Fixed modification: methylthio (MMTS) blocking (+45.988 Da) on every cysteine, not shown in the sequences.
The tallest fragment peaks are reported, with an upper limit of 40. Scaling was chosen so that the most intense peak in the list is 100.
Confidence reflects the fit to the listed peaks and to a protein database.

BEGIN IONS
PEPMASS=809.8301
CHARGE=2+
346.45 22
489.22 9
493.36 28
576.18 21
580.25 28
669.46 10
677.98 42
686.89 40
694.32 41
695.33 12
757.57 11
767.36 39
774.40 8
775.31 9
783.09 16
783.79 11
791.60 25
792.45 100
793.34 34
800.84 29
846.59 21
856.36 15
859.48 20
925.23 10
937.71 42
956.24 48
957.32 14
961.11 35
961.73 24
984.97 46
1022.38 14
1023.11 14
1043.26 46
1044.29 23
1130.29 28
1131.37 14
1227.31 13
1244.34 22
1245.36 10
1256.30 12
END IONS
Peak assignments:
y5+	493.36
y6+	580.25
y7+	694.32
y9+	956.24
y10+	1043.26
y11+	1130.29
y12+	1244.34
y13++	686.89
b4+	489.22
b5+	576.18
b8+	925.23
b9-NH3+	1022.38
b11-NH3+	1256.30
p-H2O++	800.84
y7+ isotope	695.33
y9+ isotope	957.32
y10+ isotope	1044.29
y11+ isotope	1131.37
y12+ isotope	1245.36
Top hit: DMQNSSFDNSFGGGR (99%)
Share of listed intensity explained: 45%
Order not fixed by the main ion series: D1-M2, F7-D8, F11-R15

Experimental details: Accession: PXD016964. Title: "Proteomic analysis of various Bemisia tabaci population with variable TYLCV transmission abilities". Biological source: Bemisia tabaci. The sample: material: whole adult insects; medium: cotton seedlings. The protease here was trypsin. What were the spectra measured on? LTQ Orbitrap Velos. The fragment scans are low resolution (about ±0.5 m/z).